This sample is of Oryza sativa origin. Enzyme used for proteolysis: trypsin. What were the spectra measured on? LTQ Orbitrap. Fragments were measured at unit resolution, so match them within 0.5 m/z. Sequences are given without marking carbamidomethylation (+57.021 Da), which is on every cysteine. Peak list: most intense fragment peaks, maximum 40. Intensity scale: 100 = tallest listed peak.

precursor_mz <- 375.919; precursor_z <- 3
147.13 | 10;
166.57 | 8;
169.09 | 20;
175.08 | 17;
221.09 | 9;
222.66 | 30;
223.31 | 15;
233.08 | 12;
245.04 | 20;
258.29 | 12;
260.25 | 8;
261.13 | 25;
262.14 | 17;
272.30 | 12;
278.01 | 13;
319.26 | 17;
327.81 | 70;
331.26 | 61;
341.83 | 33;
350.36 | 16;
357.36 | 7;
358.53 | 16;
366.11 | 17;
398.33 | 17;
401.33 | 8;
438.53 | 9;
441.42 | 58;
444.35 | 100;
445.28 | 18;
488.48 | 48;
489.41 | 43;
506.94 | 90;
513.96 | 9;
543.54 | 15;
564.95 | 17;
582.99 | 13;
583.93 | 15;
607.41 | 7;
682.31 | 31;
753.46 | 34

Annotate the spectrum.
147.13 y1 +K, 260.25 y2 +L, 331.26 y3 +A, 444.35 y4 +L, 222.66 y4 2+, 543.54 y5 +V, 272.30 y5 2+, 753.46 y7 +PL, 441.42 y8 2+ +K, 506.94 y9 2+ +M, 245.04 b2 +LM, 682.31 b6, 341.83 b6 2+, 398.33 b7 2+ +L, 445.28 y4 13C

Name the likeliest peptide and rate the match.
LMKPLVLALK - 99%